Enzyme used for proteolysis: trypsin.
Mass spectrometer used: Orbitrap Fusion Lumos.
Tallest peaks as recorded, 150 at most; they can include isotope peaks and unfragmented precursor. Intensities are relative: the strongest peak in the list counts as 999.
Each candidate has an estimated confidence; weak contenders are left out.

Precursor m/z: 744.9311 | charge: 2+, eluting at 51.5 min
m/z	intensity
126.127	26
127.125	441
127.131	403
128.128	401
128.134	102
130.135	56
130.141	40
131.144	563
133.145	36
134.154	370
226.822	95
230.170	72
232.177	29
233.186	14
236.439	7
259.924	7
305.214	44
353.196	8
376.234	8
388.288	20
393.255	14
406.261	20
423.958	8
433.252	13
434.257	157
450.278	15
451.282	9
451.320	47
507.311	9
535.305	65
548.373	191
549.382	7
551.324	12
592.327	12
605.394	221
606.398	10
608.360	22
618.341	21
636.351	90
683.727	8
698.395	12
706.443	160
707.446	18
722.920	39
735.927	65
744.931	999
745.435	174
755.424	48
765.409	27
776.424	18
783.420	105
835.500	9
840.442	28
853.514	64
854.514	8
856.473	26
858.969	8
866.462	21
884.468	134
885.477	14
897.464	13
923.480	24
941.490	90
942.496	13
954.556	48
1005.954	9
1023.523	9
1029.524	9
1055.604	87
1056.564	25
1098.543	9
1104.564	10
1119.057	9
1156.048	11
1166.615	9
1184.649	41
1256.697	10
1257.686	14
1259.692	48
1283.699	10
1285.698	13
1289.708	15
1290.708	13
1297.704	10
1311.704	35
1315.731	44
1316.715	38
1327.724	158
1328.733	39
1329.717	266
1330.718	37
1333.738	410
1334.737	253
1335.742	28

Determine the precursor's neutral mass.
The calculation (m/z − 1.00728) × 2 returns 1487.848 Da.

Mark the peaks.
451.320 (y1+); 548.373 (y2+); 605.394 (y3+); 706.443 (y4+); 853.514 (y5+); 954.556 (y6+); 1055.604 (y7+); 434.257 (b1+); 535.305 (b2+); 636.351 (b3+); 783.420 (b4+); 884.468 (b5+); 941.490 (b6+); 835.500 (y5-H2O+); 618.341 (b3-H2O+); 765.409 (b4-H2O+); 866.462 (b5-H2O+); 923.480 (b6-H2O+); 406.261 (a1+); 507.311 (a2+); 608.360 (a3+); 755.424 (a4+); 856.473 (a5+); 735.927 (precursor-H2O++); 744.931 (precursor++); 305.214 (cleaved tag); 126.127 (reporter); 127.125 (reporter); 127.131 (reporter); 128.128 (reporter); 128.134 (reporter); 130.135 (reporter); 130.141 (reporter); 131.144 (reporter); 133.145 (reporter); 134.154 (reporter); 549.382 (y2+ isotope); 606.398 (y3+ isotope); 707.446 (y4+ isotope); 745.435 (precursor++ isotope); 854.514 (y5+ isotope); 885.477 (b5+ isotope); 942.496 (b6+ isotope)

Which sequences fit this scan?
[TMTpro]-ETTFTGPK[TMTpro] (very high, 99%)

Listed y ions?
y1, y2, y3, y4, y5, y6 and y7.

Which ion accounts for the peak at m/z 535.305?
mz=535.305; ion=b2+; description=the first 2 residues (ET), charge 1+